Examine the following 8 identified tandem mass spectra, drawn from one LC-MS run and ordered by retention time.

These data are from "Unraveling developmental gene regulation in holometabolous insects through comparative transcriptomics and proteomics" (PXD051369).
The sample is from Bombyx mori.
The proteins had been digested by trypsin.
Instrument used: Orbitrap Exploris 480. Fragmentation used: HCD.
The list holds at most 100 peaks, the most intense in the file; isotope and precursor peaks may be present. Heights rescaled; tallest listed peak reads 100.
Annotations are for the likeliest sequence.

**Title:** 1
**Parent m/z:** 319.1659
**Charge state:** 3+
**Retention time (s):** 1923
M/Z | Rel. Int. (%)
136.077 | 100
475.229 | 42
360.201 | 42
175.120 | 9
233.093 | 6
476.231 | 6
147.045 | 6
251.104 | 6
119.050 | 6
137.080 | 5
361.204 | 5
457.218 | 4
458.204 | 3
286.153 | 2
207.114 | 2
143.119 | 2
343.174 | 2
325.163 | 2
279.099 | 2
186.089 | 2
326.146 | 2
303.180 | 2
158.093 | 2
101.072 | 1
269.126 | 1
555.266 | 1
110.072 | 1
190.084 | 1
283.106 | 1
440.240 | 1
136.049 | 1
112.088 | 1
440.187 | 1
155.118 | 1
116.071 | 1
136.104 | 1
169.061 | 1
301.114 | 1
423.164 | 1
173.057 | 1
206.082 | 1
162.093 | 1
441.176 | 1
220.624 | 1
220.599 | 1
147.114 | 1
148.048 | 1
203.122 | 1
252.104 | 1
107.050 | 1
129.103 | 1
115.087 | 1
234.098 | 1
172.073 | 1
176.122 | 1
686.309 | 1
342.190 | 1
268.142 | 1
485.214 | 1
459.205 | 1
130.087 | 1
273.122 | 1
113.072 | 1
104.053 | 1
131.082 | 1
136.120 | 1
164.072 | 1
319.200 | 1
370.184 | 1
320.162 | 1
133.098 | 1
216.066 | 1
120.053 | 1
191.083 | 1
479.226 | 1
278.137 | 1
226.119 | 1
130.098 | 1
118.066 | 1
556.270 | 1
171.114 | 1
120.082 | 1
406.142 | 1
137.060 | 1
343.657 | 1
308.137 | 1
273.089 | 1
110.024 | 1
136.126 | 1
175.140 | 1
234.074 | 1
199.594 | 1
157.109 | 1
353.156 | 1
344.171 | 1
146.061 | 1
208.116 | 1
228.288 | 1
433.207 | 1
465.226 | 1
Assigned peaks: 175.120 is y1 | 303.180 is y3 | 440.240 is y4 | 220.624 is y4²⁺ | 555.266 is y5 | 278.137 is y5²⁺ | 686.309 is y6 | 343.657 is y6²⁺ | 171.114 is b2 | 157.109 is y1-H2O | 158.093 is y1-NH3 | 286.153 is y3-NH3 | 269.126 is y5-H2O²⁺ | 143.119 is a2 | 104.053 is imm. M | 110.072 is imm. H | 112.088 is imm. R-NH3 | 176.122 is y1+i | 556.270 is y5+i
Proposed peptide: GLVMDHGAR - probable
Calculated monoisotopic mass: 954.4705 Da
Precursor error: +5.6 ppm
Cleavages seen: 6 of 8

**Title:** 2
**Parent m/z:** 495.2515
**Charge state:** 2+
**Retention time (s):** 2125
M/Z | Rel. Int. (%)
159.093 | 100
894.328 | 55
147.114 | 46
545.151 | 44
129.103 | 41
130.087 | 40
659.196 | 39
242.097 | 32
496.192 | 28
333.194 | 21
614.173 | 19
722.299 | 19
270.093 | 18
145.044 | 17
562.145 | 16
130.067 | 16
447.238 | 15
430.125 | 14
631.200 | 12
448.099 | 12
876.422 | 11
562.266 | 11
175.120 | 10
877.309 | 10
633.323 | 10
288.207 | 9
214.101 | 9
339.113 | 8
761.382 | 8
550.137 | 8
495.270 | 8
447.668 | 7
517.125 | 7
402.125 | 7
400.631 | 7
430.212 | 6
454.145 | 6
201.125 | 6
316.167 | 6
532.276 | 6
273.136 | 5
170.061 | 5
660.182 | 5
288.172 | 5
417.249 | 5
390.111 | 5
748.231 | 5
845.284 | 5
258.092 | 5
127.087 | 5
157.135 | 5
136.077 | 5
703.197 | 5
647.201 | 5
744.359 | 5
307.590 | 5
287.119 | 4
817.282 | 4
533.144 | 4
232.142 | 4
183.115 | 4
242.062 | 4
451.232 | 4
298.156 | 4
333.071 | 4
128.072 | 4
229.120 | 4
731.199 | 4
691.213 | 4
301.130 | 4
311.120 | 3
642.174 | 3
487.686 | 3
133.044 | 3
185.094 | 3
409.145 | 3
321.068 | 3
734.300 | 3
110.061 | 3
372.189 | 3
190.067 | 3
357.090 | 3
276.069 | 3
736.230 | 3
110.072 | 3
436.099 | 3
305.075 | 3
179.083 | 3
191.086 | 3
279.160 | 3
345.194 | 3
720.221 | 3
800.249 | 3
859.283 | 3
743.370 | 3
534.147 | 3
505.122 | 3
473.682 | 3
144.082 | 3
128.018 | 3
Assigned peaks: 175.120 is y1 | 288.207 is y2 | 417.249 is y3 | 532.276 is y4 | 633.323 is y5 | 761.382 is y6 | 229.120 is b2 | 743.370 is y6-H2O | 744.359 is y6-NH3 | 372.189 is y6-H2O²⁺ | 201.125 is a2
Proposed peptide: LDQTDEIR - probable
Calculated monoisotopic mass: 988.4825 Da
Precursor error: +6.0 ppm
Cleavages seen: 6 of 7

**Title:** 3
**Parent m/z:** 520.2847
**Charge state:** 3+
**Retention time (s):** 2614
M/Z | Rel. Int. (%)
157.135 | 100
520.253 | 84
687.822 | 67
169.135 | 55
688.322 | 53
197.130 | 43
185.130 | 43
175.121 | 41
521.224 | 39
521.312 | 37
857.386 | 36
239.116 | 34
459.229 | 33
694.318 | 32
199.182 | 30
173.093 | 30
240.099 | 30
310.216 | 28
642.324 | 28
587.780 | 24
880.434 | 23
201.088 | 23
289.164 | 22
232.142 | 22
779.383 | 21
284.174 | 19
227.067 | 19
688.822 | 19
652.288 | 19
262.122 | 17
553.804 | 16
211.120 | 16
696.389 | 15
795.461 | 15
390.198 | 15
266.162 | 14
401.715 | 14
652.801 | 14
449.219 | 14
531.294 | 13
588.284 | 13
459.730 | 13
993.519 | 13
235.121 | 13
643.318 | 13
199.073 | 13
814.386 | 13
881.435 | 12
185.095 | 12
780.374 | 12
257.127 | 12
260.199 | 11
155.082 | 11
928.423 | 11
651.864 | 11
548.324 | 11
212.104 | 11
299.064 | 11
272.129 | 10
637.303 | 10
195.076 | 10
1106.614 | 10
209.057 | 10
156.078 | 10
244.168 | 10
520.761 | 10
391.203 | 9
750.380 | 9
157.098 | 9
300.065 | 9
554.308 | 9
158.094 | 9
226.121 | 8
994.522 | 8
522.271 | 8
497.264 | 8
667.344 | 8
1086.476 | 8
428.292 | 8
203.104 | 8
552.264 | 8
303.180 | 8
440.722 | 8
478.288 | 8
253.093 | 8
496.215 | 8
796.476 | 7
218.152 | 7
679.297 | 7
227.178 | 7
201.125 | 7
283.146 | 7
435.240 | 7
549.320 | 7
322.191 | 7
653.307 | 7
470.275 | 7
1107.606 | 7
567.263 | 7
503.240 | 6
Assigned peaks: 284.174 is y2 | 470.275 is y4 | 642.324 is y6 | 779.383 is y7 | 390.198 is y7²⁺ | 880.434 is y8 | 440.722 is y8²⁺ | 993.519 is y9 | 497.264 is y9²⁺ | 1106.614 is y10 | 553.804 is y10²⁺ | 651.864 is y12²⁺ | 257.127 is b2 | 266.162 is y2-H2O | 239.116 is b2-H2O | 240.099 is b2-NH3 | 435.240 is b4-H2O | 548.324 is b5-H2O | 554.308 is y10²⁺+i | 881.435 is y8+i | 994.522 is y9+i
Proposed peptide: QQPVLLTHGDSVHK - confident
Calculated monoisotopic mass: 1557.8263 Da
Precursor error: +3.8 ppm
Cleavages seen: 8 of 13

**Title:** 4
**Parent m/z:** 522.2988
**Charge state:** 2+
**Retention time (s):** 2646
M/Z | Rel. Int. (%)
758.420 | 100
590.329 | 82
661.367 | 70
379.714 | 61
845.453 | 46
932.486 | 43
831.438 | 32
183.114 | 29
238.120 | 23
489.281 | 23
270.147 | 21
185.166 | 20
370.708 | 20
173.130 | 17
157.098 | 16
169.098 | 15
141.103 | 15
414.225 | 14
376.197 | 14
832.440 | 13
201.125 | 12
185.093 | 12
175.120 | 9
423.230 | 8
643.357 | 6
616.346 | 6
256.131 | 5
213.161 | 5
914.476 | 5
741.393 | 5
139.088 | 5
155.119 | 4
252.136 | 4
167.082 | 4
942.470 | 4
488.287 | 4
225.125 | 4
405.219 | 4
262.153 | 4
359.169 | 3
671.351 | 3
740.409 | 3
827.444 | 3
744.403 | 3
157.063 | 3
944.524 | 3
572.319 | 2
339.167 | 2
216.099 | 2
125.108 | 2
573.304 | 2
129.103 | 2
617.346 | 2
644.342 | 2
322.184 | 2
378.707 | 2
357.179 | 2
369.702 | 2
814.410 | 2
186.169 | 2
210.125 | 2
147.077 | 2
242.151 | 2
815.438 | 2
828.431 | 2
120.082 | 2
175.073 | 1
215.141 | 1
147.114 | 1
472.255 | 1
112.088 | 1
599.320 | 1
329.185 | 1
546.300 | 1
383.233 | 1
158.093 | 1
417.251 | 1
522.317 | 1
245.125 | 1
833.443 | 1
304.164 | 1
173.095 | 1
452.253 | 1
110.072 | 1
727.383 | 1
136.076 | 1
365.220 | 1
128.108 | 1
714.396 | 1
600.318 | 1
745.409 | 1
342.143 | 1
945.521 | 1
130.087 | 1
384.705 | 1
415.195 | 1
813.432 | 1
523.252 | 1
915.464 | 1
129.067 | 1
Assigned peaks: 175.120 is y1 | 304.164 is y2 | 417.251 is y3 | 488.287 is y4 | 616.346 is y5 | 744.403 is y6 | 831.438 is y7 | 944.524 is y8 | 213.161 is b2 | 158.093 is y1-NH3 | 599.320 is y5-NH3 | 727.383 is y6-NH3 | 813.432 is y7-H2O | 814.410 is y7-NH3 | 185.166 is a2 | 112.088 is imm. R-NH3 | 186.169 is a2+i | 617.346 is y5+i | 745.409 is y6+i | 832.440 is y7+i | 833.443 is y7+2i | 945.521 is y8+i
Proposed peptide: VISQQALER - probable
Calculated monoisotopic mass: 1042.5771 Da
Precursor error: +5.7 ppm
Cleavages seen: 8 of 8
Looks chimeric with: LSSPATLNSR (2+, m/z 523.29): 201.125 is b2 | 262.153 is y2 | 376.197 is y3 | 489.281 is y4 | 590.329 is y5 | 661.367 is y6 | 758.420 is y7 | 845.453 is y8 | 932.486 is y9

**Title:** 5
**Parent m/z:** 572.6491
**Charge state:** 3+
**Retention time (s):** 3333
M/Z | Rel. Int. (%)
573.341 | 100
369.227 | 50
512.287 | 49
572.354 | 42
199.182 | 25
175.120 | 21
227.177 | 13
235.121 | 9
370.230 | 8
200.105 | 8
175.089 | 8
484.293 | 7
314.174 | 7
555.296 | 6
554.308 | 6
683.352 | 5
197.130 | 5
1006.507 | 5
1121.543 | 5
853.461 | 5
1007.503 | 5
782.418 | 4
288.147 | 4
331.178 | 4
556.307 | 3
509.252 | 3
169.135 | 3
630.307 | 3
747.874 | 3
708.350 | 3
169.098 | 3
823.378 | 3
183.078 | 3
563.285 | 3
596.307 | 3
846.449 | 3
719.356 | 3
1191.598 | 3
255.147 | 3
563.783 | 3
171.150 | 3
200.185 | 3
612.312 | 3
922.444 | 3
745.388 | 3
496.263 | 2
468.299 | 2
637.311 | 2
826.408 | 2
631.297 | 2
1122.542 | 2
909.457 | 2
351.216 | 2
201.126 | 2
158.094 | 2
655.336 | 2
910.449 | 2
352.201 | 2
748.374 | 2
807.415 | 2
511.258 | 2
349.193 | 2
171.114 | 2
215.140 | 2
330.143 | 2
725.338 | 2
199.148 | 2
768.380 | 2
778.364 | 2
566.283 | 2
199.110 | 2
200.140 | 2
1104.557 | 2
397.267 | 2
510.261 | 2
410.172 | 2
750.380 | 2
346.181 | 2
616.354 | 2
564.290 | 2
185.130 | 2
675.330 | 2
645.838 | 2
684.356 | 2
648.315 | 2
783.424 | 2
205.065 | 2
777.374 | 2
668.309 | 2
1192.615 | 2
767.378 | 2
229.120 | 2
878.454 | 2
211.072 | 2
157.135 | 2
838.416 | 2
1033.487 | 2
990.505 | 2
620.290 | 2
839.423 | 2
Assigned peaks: 175.120 is y1 | 369.227 is y3 | 612.312 is y6 | 683.352 is y7 | 782.418 is y8 | 853.461 is y9 | 990.505 is y10 | 1104.557 is y12 | 1191.598 is y13 | 596.307 is y13²⁺ | 645.838 is y14²⁺ | 745.388 is y16²⁺ | 227.177 is b2 | 158.094 is y1-NH3 | 255.147 is y2-NH3 | 351.216 is y3-H2O | 352.201 is y3-NH3 | 637.311 is y14-NH3²⁺ | 846.449 is b9-NH3 | 199.182 is a2 | 200.105 is int(AAG) | 200.185 is a2+i | 370.230 is y3+i | 684.356 is y7+i | 783.424 is y8+i
Proposed peptide: LLAQVSGGHAVAAGDPPR - confident
Calculated monoisotopic mass: 1714.9115 Da
Precursor error: +8.2 ppm
Cleavages seen: 11 of 17

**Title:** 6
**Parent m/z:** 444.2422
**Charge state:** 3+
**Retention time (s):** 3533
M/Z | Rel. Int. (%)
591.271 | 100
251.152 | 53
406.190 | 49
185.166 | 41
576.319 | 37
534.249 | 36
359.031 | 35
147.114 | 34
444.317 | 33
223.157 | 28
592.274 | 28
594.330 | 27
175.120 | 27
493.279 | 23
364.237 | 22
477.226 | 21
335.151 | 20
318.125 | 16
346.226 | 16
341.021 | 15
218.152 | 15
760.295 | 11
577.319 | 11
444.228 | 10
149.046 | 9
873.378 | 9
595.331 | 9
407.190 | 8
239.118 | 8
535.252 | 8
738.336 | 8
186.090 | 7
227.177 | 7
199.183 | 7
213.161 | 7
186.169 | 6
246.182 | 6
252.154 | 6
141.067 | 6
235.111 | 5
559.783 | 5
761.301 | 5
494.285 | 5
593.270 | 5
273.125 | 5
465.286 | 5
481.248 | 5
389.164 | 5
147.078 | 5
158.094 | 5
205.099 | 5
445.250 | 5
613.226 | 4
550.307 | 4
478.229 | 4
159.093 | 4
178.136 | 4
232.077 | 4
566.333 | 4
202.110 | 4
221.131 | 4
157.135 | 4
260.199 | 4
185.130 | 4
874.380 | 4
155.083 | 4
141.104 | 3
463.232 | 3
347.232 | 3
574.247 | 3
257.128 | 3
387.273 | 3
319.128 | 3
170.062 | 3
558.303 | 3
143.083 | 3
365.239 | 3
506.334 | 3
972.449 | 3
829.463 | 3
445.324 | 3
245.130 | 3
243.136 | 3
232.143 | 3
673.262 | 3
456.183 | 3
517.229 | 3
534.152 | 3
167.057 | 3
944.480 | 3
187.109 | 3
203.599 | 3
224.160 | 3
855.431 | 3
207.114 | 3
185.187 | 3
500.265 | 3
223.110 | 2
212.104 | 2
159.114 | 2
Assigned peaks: 147.114 is y1 | 246.182 is y2 | 506.334 is y4 | 829.463 is y7 | 944.480 is y8 | 559.783 is y10²⁺ | 213.161 is b2 | 972.449 is b9 | 185.166 is a2 | 186.169 is a2+i
Proposed peptide: LVSSDGHEFIVK - probable
Calculated monoisotopic mass: 1329.6929 Da
Precursor error: +8.9 ppm
Cleavages seen: 7 of 11
Looks chimeric with: HLIETFGGAAC[Carbamidomethyl]R (3+, m/z 444.56): 175.120 is y1 | 251.152 is b2 | 335.151 is y2 | 364.237 is b3 | 406.190 is y3 | 477.226 is y4 | 493.279 is b4 | 534.249 is y5 | 591.271 is y6 | 594.330 is b5 | 738.336 is y7

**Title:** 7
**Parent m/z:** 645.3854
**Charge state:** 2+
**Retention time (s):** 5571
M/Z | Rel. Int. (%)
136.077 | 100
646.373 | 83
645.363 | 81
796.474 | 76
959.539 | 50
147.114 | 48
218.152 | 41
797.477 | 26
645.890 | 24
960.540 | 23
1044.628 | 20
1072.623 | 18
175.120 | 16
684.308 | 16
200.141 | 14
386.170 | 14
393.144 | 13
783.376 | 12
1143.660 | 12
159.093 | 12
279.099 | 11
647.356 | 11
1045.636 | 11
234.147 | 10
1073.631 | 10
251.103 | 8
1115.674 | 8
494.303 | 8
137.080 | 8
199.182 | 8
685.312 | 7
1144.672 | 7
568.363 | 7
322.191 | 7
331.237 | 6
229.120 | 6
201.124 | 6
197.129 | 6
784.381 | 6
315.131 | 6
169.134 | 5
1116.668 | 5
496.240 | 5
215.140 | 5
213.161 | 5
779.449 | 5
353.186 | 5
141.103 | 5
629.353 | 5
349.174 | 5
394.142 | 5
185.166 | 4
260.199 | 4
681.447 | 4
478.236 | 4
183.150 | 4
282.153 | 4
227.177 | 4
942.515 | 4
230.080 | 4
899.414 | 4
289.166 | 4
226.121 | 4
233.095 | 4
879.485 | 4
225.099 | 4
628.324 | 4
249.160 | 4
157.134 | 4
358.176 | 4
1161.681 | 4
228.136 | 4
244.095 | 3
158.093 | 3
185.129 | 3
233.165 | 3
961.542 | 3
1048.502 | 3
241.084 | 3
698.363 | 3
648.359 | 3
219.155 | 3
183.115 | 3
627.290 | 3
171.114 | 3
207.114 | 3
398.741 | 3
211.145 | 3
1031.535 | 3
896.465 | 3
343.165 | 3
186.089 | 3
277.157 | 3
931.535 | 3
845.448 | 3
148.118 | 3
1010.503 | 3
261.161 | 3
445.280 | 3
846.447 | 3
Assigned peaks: 147.114 is y1 | 218.152 is y2 | 331.237 is y3 | 494.303 is y4 | 568.363 is b5 | 681.447 is b6 | 796.474 is b7 | 398.741 is b7²⁺ | 959.539 is b8 | 1072.623 is b9 | 1143.660 is b10 | 200.141 is y2-H2O | 201.124 is y2-NH3 | 779.449 is b7-NH3 | 942.515 is b8-NH3 | 1044.628 is a9 | 157.134 is int(IA-CO) | 158.093 is int(QG-CO) | 171.114 is int(GL) | 185.129 is int(IA) | 186.089 is int(QG) | 199.182 is int(LL-CO) | 227.177 is int(LL) | 229.120 is int(LD) | 249.160 is int(YI-CO) | 251.103 is int(DY-CO) | 277.157 is int(YI) | 279.099 is int(DY) | 136.077 is imm. Y | 137.080 is imm. Y+i | 148.118 is y1+i | 219.155 is y2+i | 797.477 is b7+i | 960.540 is b8+i | 961.542 is b8+2i | 1045.636 is a9+i | 1073.631 is b9+i | 1144.672 is b10+i
Proposed peptide: RLQGLLDYIAK - confident
Calculated monoisotopic mass: 1288.7503 Da
Precursor error: +4.6 ppm
Cleavages seen: 6 of 10

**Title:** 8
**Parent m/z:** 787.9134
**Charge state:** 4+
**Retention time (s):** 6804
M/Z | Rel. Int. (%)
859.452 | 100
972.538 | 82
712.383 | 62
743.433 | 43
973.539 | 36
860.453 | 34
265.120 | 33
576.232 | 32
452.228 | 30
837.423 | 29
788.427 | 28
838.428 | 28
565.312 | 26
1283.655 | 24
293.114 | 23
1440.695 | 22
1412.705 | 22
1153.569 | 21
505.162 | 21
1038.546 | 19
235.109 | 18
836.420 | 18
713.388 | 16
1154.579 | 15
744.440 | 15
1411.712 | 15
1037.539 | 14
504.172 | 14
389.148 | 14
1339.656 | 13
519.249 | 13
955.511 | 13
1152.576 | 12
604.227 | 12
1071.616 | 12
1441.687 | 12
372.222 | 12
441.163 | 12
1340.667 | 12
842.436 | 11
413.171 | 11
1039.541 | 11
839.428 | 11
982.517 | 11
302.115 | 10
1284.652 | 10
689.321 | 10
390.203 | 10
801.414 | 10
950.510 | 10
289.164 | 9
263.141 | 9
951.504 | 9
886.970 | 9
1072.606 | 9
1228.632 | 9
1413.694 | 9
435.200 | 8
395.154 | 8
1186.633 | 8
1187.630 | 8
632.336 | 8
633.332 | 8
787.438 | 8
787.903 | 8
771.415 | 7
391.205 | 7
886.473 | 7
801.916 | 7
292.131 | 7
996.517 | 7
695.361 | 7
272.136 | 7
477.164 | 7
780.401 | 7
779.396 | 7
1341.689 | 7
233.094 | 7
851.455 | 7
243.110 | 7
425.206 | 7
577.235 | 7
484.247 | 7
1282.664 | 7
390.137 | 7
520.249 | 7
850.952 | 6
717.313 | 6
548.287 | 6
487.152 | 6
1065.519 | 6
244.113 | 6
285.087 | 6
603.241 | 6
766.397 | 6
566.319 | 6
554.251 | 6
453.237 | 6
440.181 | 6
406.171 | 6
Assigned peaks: 743.433 is y7 | 372.222 is y7²⁺ | 801.414 is b15²⁺ | 850.952 is b16²⁺ | 886.473 is b17²⁺ | 996.517 is b19²⁺ | 842.436 is b16-NH3²⁺ | 744.440 is y7+i | 801.916 is b15²⁺+i | 851.455 is b16²⁺+i | 886.970 is b17²⁺+i
Proposed peptide: LMHQAALLGESIHEAVAYGWEVPSLDAIK - probable
Calculated monoisotopic mass: 3147.6063 Da
Precursor error: +5.8 ppm
Cleavages seen: 5 of 28
Looks chimeric with: SFWDSLGFIENEK (2+, m/z 786.38): 235.109 is b2 | 390.203 is y3 | 519.249 is y4 | 779.396 is y6 | 836.420 is y7